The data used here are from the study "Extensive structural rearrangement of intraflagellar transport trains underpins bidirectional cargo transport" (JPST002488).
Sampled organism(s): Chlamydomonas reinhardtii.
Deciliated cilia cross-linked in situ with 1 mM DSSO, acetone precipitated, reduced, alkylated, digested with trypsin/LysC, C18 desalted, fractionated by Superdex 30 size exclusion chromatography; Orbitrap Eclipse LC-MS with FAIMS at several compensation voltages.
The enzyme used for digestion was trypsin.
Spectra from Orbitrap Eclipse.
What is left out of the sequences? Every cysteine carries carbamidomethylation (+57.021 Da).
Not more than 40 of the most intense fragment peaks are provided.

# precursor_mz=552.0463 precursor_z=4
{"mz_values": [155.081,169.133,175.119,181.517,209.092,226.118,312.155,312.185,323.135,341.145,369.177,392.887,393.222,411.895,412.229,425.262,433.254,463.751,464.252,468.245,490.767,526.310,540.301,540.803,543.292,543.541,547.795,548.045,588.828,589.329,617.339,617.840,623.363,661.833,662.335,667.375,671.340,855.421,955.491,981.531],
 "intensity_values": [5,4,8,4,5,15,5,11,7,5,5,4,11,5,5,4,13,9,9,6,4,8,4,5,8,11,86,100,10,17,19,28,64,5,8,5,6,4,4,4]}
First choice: EDKLKDGSVGPVDNKPTLHR
P(correct): 0.90
Alternatives: none in contention
Modifications: none | Precursor error: +0.5 ppm | Share of listed intensity explained: 77% | Measured neutral mass: 2204.156 Da | Residues whose order the peaks leave open: E1-V9, N14-K15, L18-H19
Peaks accounted for: 155.081 int. GP, 175.119 y1, 312.155 int. PVD, 312.185 y5++, 369.177 int. GPVD, 392.887 y10+++, 411.895 y11+++, 412.229 y11+++ iso1, 425.262 y3, 433.254 y7++, 468.245 b4-H2O, 490.767 y8++, 526.310 y4, 540.301 y9++, 540.803 y9++ iso1, 547.795 parent-NH3++++, 548.045 parent-NH3++++ iso1, 588.828 y10++, 617.339 y11++, 617.840 y11++ iso1, 623.363 y5, 661.833 b13-H2O++, 662.335 b13-H2O++ iso1, 855.421 b8-H2O